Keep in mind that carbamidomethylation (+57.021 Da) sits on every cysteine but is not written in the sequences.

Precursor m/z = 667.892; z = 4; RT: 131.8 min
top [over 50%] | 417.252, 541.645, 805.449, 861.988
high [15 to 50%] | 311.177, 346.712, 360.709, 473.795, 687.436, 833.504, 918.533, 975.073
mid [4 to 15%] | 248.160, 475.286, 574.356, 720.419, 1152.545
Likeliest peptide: NKLGHAVILLGSEHEGKVVLVAGVTK
Reliability: 0.90
Modified residues: none
Formula: C120H206N34O34
Bond coverage: 9 of 25
Neutral mass: 2667.539 Da
Residues whose order the peaks leave open: N1-A6, G11-V19, A22-V24, T25-K26
Labelled peaks: y2 (248.160) | b6(2+) (311.177) | b7(2+) (360.709) | b8(2+) (417.252) | b9(2+) (473.795) | y5 (475.286) | y6 (574.356) | y7 (687.436) | b7 (720.419) | y16(2+) (805.449) | b8 (833.504) | y17(2+) (861.988) | y18(2+) (918.533) | y19(2+) (975.073)

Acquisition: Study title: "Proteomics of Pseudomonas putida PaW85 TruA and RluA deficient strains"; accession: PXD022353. The sample analysed here came from Pseudomonas putida KT2440. Conditions of this sample: strain: PaW85 (KT2440 isogenic); material: whole cells; genotype: rluA deletion; medium: M9 glucose + casamino acids; time: mid-log phase. Protease used: trypsin. Instrument of acquisition: LTQ Orbitrap XL.